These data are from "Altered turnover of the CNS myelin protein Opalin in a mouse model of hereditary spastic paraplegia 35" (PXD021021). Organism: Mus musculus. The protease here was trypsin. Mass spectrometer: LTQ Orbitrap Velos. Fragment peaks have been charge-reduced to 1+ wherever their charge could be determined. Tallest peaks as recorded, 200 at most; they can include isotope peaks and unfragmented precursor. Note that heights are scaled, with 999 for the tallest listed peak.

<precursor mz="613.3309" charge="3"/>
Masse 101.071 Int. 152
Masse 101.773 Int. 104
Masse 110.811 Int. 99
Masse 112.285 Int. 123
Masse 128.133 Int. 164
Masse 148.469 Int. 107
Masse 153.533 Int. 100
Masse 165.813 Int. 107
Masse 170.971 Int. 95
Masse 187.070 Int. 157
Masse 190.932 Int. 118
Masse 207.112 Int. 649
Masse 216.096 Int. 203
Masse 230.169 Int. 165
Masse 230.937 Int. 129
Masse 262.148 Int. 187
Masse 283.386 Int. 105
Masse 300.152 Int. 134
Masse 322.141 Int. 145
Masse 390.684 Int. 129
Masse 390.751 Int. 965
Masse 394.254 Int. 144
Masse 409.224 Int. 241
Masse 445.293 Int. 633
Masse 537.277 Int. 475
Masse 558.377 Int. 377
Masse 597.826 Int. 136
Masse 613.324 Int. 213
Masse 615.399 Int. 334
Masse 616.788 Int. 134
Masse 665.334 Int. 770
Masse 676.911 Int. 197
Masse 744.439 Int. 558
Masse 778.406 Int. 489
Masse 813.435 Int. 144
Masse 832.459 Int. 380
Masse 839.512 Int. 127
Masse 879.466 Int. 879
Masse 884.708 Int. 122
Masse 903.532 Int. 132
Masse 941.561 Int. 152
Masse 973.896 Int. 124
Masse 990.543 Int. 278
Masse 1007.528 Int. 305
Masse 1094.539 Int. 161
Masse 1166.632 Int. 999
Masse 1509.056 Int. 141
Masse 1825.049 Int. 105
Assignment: SK[TMT6plex]LGESQTLQQFSR - good
PTMs: a TMT 6/10/11-plex tag on K2; Monoisotopic mass: 1836.9897 Da; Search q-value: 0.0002; Protein: Spectrin alpha chain, non-erythrocytic 1 (Sptan1, P16546); Neutral mass: 1836.971 Da; Order not shown by the fragments: S1-K2
Explained peaks: 101.071 (Q immonium), 128.133 (tag reporter), 187.070 (internal-GE), 216.096 (internal-SQ), 230.169 (whole tag), 262.148 (y2), 300.152 (internal-LGE), 409.224 (y3), 445.293 (b2), 537.277 (y4), 558.377 (b3), 615.399 (b4), 665.334 (y5), 744.439 (b5), 778.406 (y6), 832.459 (b13 2+), 879.466 (y7), 1007.528 (y8), 1094.539 (y9)